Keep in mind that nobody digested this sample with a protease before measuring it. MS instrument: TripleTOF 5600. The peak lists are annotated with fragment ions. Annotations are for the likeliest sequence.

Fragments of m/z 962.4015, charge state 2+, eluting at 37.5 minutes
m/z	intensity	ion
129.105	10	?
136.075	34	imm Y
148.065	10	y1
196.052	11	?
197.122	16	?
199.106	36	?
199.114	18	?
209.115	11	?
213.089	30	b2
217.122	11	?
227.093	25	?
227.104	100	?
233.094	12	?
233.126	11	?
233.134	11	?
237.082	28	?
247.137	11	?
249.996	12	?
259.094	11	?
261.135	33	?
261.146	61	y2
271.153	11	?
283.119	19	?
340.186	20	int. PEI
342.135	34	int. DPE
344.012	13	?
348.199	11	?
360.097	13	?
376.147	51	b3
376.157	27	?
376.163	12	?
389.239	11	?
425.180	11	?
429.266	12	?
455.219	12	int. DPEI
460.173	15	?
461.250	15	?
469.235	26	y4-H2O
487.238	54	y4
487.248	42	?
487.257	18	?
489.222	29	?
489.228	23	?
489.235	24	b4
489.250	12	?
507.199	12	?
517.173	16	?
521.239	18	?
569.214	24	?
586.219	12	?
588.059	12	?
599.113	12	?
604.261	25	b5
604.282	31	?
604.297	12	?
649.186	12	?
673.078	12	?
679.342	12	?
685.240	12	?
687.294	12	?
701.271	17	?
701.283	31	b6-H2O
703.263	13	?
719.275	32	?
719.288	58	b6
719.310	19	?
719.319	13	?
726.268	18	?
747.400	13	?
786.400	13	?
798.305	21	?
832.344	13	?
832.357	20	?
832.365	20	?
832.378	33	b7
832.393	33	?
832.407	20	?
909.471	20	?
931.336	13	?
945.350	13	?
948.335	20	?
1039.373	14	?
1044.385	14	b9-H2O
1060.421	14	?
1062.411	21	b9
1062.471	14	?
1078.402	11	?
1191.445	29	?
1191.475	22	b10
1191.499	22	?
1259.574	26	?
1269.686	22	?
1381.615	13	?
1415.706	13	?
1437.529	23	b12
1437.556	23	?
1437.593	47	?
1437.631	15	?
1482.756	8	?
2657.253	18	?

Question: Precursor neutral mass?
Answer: Evaluating 2 × (m/z − 1.00728) gives 1922.788 Da.

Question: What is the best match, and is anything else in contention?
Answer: DPYLDDIDDEMDPEIE (prob. 0.90)

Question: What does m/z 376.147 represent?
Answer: m/z 376.147 is assigned as b3, that is, the first 3 residues (DPY), charge 1+.

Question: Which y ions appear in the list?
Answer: y1, y2 and y4.

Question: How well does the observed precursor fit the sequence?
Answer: Since the calculated m/z is 962.3880, the error works out to +14.0 ppm.

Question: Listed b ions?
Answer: b2, b3, b4, b5, b6, b7, b9, b10 and b12.